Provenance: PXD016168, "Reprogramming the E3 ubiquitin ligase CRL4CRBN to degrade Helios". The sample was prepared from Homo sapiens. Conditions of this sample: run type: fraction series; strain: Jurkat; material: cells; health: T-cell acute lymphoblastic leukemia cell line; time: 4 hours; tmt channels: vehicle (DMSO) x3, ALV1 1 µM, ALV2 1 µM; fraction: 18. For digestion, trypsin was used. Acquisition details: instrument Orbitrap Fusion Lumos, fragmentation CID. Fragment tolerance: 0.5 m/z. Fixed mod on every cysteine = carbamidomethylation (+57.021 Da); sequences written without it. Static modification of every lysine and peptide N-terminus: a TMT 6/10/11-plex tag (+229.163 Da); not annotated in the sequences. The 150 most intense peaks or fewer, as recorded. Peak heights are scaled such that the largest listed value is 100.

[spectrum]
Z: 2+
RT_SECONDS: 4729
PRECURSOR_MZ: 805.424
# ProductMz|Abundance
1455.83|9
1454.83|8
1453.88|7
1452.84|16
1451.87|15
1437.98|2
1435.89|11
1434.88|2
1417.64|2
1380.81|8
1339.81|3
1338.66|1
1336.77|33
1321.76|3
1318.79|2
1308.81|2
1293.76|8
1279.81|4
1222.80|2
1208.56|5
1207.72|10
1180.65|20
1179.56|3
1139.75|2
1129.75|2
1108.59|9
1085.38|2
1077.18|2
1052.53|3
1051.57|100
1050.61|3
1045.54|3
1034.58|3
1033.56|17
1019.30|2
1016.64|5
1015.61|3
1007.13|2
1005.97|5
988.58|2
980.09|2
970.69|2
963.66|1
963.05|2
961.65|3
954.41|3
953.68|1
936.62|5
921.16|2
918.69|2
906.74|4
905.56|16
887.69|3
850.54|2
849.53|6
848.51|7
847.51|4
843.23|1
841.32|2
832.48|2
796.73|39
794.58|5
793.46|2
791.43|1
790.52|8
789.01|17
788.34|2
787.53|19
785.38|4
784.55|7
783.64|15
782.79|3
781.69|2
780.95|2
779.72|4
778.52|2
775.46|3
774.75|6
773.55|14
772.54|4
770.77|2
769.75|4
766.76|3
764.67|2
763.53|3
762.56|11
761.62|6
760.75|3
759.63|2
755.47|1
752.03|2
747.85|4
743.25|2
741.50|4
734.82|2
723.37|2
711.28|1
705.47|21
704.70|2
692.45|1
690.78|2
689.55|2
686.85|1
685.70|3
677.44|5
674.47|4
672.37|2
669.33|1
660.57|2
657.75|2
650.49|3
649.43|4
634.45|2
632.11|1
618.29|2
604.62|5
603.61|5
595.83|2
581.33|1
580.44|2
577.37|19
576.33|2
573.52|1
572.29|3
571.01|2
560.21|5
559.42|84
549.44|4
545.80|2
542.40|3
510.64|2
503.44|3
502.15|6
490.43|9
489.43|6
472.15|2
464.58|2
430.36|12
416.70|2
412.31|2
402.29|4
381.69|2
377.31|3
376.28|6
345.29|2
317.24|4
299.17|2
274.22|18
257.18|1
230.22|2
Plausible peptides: {"SLFQGSSDGVEVR": "very high, 99%"}
Modifications: only the fixed ones; Calculated mass: 1608.8310 Da; Backbone bonds with an ion: 11 of 12; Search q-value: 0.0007; Neutral mass: 1608.833 Da; Peptide ends: one end was not made by the enzyme
Matched peaks: 274.22 is y2; 317.24 is b1; 402.29 is a2; 430.36 is b2; 542.40 is y5-NH3; 549.44 is a3; 559.42 is y5; 577.37 is b3; 674.47 is y6; 677.44 is a4; 705.47 is b4; 762.56 is b5; 763.53 is b5 iso1; 796.73 is p-H2O^2; 832.48 is b6-NH3; 848.51 is y8; 905.56 is y9; 906.74 is y9 iso1; 936.62 is b7; 1015.61 is y10-H2O; 1016.64 is y10-NH3; 1033.56 is y10; 1051.57 is b8; 1052.53 is b8 iso1; 1108.59 is b9; 1180.65 is y11; 1207.72 is b10; 1208.56 is b10 iso1; 1293.76 is y12; 1318.79 is b11-H2O; 1336.77 is b11; 1435.89 is b12